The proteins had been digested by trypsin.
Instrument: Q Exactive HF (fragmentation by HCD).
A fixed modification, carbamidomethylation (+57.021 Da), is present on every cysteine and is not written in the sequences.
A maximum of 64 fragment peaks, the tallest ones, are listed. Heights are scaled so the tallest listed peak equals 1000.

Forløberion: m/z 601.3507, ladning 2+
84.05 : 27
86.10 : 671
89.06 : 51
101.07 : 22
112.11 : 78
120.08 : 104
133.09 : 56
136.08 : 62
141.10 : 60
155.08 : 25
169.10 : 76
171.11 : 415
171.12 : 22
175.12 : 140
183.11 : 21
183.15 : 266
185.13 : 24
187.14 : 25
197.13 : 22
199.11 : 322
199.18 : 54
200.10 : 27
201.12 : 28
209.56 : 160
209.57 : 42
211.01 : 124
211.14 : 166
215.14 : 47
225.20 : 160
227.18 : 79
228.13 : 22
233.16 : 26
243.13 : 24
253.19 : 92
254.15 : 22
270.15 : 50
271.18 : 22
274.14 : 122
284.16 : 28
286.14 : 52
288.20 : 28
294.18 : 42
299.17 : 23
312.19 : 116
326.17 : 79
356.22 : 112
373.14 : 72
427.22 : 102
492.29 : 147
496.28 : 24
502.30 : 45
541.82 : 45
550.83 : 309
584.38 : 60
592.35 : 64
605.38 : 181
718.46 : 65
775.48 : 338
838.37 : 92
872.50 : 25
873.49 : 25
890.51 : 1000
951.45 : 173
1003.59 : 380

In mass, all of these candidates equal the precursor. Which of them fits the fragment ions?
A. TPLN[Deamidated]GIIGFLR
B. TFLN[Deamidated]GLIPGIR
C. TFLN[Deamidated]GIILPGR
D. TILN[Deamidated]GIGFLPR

Selected: A, TPLN[Deamidated]GIIGFLR.

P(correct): 99%
Ions assigned:
890.51  y8
86.10  immonium L/I
171.11  a2
1003.59  y9
775.48  y7
199.11  b2
550.83  y10++
183.15  int. PL-CO
605.38  y5
211.14  int. PL
492.29  y4
175.12  y1
312.19  b3
120.08  immonium F
427.22  b4
326.17  int. PLN[Deamidated]
227.18  int. II
718.46  y6
592.35  p-H2O++
199.18  int. II-CO
286.14  int. LN[Deamidated]G
502.30  y9++
294.18  b3-H2O
288.20  y2
873.49  y8-NH3
496.28  int. PLN[Deamidated]GI
271.18  y2-NH3